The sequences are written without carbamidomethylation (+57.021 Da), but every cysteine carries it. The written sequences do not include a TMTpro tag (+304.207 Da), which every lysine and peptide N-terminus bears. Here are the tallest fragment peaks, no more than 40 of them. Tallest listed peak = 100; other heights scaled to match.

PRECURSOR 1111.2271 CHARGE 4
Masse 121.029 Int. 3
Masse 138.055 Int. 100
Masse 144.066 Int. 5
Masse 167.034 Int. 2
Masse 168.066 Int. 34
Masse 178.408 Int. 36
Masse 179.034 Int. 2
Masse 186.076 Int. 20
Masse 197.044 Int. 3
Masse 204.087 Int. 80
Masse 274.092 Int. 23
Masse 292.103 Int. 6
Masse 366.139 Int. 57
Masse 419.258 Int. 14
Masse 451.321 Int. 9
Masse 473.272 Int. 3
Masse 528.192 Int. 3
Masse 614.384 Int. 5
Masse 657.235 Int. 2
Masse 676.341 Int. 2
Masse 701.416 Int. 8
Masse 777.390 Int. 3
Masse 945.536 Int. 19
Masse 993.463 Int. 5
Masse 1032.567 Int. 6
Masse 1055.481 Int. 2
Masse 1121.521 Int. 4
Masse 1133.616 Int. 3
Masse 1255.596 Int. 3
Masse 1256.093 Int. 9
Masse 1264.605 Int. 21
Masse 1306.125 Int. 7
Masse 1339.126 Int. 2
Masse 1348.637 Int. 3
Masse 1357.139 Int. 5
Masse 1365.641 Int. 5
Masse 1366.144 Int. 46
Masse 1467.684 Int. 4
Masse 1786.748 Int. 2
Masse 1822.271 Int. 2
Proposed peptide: NPCTSEQN(HexNAc4Hex5NeuAc1)CTSPFSYK (probable, 90%)
Error: +1.2 ppm
Share of listed intensity explained: 85%
Bonds covered: 11 of 15
Observed mass: 4440.879 Da
Order not fixed by the main ion series: P2-C3, S5-E6, N8-C9, P12-F13
What each peak is:
Masse 121.029 Int. 3 ?
Masse 138.055 Int. 100 HexNAc fragment oxonium
Masse 144.066 Int. 5 HexNAc fragment oxonium
Masse 167.034 Int. 2 ?
Masse 168.066 Int. 34 HexNAc-2H2O oxonium
Masse 178.408 Int. 36 ?
Masse 179.034 Int. 2 ?
Masse 186.076 Int. 20 HexNAc-H2O oxonium
Masse 197.044 Int. 3 ?
Masse 204.087 Int. 80 HexNAc oxonium
Masse 274.092 Int. 23 NeuAc-H2O oxonium
Masse 292.103 Int. 6 NeuAc oxonium
Masse 366.139 Int. 57 HexHexNAc oxonium
Masse 419.258 Int. 14 b(1)
Masse 451.321 Int. 9 y(1)
Masse 473.272 Int. 3 y(5)++
Masse 528.192 Int. 3 Hex2HexNAc oxonium
Masse 614.384 Int. 5 y(2)
Masse 657.235 Int. 2 HexHexNAcNeuAc oxonium
Masse 676.341 Int. 2 b(3)
Masse 701.416 Int. 8 y(3)
Masse 777.390 Int. 3 b(4)
Masse 945.536 Int. 19 y(5)
Masse 993.463 Int. 5 b(6)
Masse 1032.567 Int. 6 y(6)
Masse 1055.481 Int. 2 y(15)++
Masse 1121.521 Int. 4 b(7)
Masse 1133.616 Int. 3 y(7)
Masse 1255.596 Int. 3 ?
Masse 1256.093 Int. 9 ?
Masse 1264.605 Int. 21 Y0++
Masse 1306.125 Int. 7 ?
Masse 1339.126 Int. 2 ?
Masse 1348.637 Int. 3 ?
Masse 1357.139 Int. 5 ?
Masse 1365.641 Int. 5 ?
Masse 1366.144 Int. 46 Y1++
Masse 1467.684 Int. 4 Y2++
Masse 1786.748 Int. 2 ?
Masse 1822.271 Int. 2 ?

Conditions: The sample was taken from Homo sapiens. Recorded for this sample: strain: HCT116; material: cell lysate; extract: soluble fraction after 48-58 °C heat gradient; multiplexed treatments: water control, O-acetyl-ADP-ribose, ADP-ribose, nicotinamide, NAD, AMP (1 mM each). Digested with trypsin. Instrument used: Orbitrap Fusion Lumos. Fragmentation used: HCD.